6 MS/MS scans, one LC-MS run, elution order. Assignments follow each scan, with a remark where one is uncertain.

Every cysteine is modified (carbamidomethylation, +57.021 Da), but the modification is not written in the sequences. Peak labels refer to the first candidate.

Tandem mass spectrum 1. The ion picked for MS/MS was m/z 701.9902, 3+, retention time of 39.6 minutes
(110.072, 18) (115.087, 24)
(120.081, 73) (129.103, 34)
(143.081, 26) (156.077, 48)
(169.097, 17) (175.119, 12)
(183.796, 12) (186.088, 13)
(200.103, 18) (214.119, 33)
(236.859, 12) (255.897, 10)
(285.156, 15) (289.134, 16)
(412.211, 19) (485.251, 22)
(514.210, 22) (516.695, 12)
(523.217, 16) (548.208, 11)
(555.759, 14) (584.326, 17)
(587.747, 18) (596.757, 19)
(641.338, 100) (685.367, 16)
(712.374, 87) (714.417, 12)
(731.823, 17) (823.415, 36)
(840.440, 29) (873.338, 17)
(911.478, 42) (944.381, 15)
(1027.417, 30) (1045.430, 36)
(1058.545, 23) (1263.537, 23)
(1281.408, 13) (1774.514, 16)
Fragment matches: 156.077 -> y1 +H | 485.251 -> y4 +SNK | 584.326 -> y5 +V | 641.338 -> y6 +G | 712.374 -> y7 +A | 840.440 -> y8 +Q | 911.478 -> y9 +A | 1058.545 -> y10 +F | 143.081 -> b2 +AA | 214.119 -> b3 +A | 285.156 -> b4 +A | 873.338 -> b9 | 944.381 -> b10 +A | 1045.430 -> b11 +T | 523.217 -> b11++ | 596.757 -> b12++ +F | 1263.537 -> b13 +A | 731.823 -> b15++ +QA | 823.415 -> y8-NH3 | 412.211 -> y8-NH3++ | 1027.417 -> b11-H2O | 514.210 -> b11-H2O++ | 587.747 -> b12-H2O++ | 115.087 -> a2 | 200.103 -> int. AQ | 110.072 -> H immonium | 120.081 -> F immonium
Proposed peptide: AAAACHSGM(+15.99)ATFAQAGVSNKH picked at isotope +1 - 0.99
Modifications: oxidation on M9; Residues the ladder does not order: C5-M9, S18-K20

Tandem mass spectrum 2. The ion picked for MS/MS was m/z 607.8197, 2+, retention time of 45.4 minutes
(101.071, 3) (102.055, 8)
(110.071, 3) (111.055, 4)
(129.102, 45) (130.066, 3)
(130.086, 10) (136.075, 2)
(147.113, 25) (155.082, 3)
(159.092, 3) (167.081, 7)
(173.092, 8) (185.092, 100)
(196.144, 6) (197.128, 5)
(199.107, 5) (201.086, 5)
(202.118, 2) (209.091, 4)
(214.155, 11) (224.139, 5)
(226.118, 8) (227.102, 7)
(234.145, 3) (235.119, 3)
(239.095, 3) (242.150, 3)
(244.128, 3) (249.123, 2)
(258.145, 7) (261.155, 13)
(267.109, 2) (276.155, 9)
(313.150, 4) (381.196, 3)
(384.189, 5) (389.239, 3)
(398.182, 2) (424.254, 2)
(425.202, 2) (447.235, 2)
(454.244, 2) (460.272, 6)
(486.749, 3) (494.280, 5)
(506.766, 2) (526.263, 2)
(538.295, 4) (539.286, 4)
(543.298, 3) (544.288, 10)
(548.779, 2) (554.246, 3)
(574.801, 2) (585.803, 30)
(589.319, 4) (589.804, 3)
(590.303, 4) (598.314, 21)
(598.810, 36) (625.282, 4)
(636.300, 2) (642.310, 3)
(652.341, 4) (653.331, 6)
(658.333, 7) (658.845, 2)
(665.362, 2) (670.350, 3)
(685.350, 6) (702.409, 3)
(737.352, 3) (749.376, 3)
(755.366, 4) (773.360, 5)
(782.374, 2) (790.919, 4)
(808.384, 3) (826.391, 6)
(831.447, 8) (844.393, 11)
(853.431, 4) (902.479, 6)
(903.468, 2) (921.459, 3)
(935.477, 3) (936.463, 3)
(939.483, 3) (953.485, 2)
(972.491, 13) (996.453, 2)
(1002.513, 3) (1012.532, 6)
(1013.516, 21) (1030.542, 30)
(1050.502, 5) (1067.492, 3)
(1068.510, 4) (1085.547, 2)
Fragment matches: 147.113 -> y1 +K | 261.155 -> y2 +N | 447.235 -> y3 +W | 544.288 -> y4 +P | 658.333 -> y5 +N | 773.360 -> y6 +D | 844.393 -> y7 +A | 972.491 -> y8 +K | 486.749 -> y8++ | 242.150 -> b2 +QL | 670.350 -> b6 | 953.485 -> b8 +PW | 129.102 -> y1-H2O | 130.086 -> y1-NH3 | 244.128 -> y2-NH3 | 826.391 -> y7-H2O | 224.139 -> b2-H2O | 424.254 -> b4-NH3 | 538.295 -> b5-H2O | 539.286 -> b5-NH3 | 652.341 -> b6-H2O | 653.331 -> b6-NH3 | 935.477 -> b8-H2O | 936.463 -> b8-NH3 | 1050.502 -> b9-NH3 | 101.071 -> a1 | 214.155 -> a2 | 598.314 -> prec-H2O++ | 598.810 -> prec-NH3++ | 398.182 -> int. NPW | 159.092 -> W immonium
Proposed peptide: QLKADNPWNK picked at isotope +1 - 0.99
Modifications: none; Residues the ladder does not order: Q1-L2

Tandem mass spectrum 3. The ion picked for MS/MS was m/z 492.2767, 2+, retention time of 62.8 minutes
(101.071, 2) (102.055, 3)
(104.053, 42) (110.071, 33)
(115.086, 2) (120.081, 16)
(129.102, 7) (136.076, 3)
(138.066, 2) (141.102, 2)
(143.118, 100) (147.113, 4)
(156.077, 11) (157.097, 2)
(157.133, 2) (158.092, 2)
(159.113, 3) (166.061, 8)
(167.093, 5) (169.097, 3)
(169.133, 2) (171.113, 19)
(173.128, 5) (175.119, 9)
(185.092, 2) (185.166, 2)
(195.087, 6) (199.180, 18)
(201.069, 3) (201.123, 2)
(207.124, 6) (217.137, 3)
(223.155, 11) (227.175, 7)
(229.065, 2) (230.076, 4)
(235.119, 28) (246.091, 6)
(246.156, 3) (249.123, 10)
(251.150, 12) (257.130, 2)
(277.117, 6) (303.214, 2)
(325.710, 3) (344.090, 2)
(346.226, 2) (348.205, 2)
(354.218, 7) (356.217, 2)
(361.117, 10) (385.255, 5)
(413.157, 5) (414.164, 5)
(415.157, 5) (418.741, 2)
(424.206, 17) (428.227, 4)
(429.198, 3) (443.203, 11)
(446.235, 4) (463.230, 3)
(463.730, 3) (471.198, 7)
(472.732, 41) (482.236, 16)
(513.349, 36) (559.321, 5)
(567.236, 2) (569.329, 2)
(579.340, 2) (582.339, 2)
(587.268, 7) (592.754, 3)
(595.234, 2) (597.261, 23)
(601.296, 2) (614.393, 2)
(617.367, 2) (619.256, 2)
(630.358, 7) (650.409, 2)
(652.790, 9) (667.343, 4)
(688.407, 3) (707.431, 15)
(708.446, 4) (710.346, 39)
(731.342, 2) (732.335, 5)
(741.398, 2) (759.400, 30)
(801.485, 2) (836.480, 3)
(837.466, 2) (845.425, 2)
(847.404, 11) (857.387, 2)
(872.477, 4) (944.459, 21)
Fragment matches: 147.113 -> y1 +K | 303.214 -> y2 +R | 513.349 -> y4 +PL | 650.409 -> y5 +H | 325.710 -> y5++ | 707.431 -> y6 +G | 354.218 -> y6++ | 836.480 -> y7 +E | 418.741 -> y7++ | 277.117 -> b2 +FE | 471.198 -> b4 +GH | 129.102 -> y1-H2O | 249.123 -> a2 | 443.203 -> a4 | 102.055 -> E immonium | 110.071 -> H immonium | 120.081 -> F immonium
Proposed peptide: FEGHPLRK - 0.80

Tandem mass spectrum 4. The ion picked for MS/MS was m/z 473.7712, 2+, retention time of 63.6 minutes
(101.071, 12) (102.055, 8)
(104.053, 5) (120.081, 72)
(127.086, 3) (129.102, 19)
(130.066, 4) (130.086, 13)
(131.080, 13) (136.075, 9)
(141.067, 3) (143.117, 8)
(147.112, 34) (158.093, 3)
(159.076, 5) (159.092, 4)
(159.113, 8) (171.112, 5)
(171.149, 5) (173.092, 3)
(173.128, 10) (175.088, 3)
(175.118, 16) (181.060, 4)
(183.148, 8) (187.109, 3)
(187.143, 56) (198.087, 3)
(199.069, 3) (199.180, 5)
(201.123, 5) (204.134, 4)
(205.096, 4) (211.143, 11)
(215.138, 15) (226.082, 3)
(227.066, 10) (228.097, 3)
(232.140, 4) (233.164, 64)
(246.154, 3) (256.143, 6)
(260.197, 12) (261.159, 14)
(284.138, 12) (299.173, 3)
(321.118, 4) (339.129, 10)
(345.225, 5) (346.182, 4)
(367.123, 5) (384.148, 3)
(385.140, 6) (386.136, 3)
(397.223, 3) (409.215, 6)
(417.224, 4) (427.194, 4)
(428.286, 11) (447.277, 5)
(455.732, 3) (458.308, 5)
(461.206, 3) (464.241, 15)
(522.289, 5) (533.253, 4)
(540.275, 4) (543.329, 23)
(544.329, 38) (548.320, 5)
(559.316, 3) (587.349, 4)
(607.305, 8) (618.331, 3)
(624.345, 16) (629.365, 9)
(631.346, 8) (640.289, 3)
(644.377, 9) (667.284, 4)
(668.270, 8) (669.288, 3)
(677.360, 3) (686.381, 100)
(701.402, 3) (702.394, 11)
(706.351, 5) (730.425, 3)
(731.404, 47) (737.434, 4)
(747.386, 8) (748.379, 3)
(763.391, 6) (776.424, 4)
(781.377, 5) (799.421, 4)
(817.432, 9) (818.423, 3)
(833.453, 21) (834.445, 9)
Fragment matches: 175.118 -> y1 +R | 232.140 -> y2 +G | 345.225 -> y3 +I | 458.308 -> y4 +L | 587.349 -> y5 +E | 644.377 -> y6 +G | 731.404 -> y7 +S | 215.138 -> b2 +TL | 158.093 -> y1-NH3 | 187.143 -> a2 | 102.055 -> E immonium
Proposed peptide: TLSGELIGR picked at isotope +1 - 0.95
Modifications: none; Residues the ladder does not order: T1-L2
Apparently also in the isolation window: LFGGGSPALK (2+), giving 147.112 -> y1 | 260.197 -> y2 | 261.159 -> b2 | 428.286 -> y4 | 629.365 -> y7 | 686.381 -> y8 | 833.453 -> y9

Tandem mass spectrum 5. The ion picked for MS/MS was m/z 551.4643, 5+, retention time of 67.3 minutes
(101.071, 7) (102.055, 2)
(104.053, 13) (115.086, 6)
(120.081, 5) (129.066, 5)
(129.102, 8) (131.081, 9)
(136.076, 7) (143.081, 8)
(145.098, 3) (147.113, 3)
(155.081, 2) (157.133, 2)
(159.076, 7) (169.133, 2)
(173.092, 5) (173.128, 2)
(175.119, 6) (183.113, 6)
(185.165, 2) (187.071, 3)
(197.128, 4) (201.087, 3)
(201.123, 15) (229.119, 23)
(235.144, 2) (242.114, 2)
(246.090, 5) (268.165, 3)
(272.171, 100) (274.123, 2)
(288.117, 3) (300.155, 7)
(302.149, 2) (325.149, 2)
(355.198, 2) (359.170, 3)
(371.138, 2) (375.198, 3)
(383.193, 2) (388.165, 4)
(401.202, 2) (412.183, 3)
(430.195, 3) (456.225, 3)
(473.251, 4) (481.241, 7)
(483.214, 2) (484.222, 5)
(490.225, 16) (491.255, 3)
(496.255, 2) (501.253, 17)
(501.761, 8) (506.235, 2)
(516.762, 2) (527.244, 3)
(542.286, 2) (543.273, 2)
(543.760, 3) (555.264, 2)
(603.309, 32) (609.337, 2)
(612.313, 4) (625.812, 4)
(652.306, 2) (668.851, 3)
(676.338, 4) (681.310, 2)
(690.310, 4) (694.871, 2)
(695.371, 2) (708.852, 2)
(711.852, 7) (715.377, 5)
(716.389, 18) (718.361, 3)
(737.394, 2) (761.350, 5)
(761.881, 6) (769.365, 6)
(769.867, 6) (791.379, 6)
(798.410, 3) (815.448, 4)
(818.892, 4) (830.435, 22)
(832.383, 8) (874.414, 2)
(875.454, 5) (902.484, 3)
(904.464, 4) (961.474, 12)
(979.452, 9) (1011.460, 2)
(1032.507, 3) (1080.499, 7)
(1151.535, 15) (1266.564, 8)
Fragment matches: 147.113 -> y1 +K | 197.128 -> y3++ +FV | 715.377 -> y7 | 652.306 -> y12++ | 708.852 -> y13++ +L | 818.892 -> y15++ +GY | 159.076 -> b2 +SA | 288.117 -> b3 +E | 430.195 -> b5 +AA | 129.102 -> y1-H2O | 874.414 -> y16-NH3++ | 412.183 -> b5-H2O | 483.214 -> b6-H2O | 131.081 -> a2 | 101.071 -> Q immonium | 102.055 -> E immonium | 120.081 -> F immonium | 136.076 -> Y immonium
Proposed peptide: SAEAAAVSTAEQGYLHCGPHGAGHFVK picked at isotope +1 - 0.90
Modifications: only the fixed ones; Residues the ladder does not order: S1-A2, A6-Q12, G13-Y14, H16-H20, G21-H24, F25-V26

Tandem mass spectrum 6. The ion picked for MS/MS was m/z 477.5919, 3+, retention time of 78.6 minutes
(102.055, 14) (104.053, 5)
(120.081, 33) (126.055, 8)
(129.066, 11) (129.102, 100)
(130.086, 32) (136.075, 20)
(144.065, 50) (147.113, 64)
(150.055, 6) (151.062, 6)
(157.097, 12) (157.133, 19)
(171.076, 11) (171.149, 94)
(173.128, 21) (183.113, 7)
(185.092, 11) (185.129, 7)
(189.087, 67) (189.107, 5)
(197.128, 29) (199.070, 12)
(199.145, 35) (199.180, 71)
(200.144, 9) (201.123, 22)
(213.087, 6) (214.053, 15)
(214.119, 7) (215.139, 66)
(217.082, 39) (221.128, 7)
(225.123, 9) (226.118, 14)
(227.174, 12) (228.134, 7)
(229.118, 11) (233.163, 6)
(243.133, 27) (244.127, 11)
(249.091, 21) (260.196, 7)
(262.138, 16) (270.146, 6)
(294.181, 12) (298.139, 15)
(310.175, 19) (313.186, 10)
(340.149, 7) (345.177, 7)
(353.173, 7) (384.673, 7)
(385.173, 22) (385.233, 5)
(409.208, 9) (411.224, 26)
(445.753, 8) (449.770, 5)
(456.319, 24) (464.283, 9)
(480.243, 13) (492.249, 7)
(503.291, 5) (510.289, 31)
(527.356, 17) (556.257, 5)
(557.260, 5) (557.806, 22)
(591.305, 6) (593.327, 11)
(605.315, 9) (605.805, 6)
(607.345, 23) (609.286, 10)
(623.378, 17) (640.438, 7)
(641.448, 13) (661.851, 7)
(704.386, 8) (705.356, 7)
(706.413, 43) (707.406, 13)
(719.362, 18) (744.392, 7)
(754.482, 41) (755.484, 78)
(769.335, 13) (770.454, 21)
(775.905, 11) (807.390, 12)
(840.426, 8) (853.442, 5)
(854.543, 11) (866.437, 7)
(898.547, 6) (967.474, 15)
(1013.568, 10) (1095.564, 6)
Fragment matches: 147.113 -> y1 +K | 310.175 -> y2 +Y | 411.224 -> y3 +T | 510.289 -> y4 +V | 623.378 -> y5 +I | 770.454 -> y6 +F | 898.547 -> y7 +K | 449.770 -> y7++ | 1013.568 -> y8 +D | 557.806 -> y9++ +T | 607.345 -> y10++ +V | 217.082 -> b2 +DT | 807.390 -> b7 | 129.102 -> y1-H2O | 130.086 -> y1-NH3 | 199.070 -> b2-H2O | 298.139 -> b3-H2O | 189.087 -> a2 | 345.177 -> int. TDK | 492.249 -> int. TDKF | 120.081 -> F immonium | 136.075 -> Y immonium
Proposed peptide: DTVTDKFIVTYK picked at isotope +1 - 0.99
Modifications: none; Residues the ladder does not order: D1-T2

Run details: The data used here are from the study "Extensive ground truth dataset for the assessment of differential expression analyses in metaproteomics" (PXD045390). The proteins underwent trypsin digestion. Precursors were fragmented using HCD; instrument: Orbitrap Exploris 480.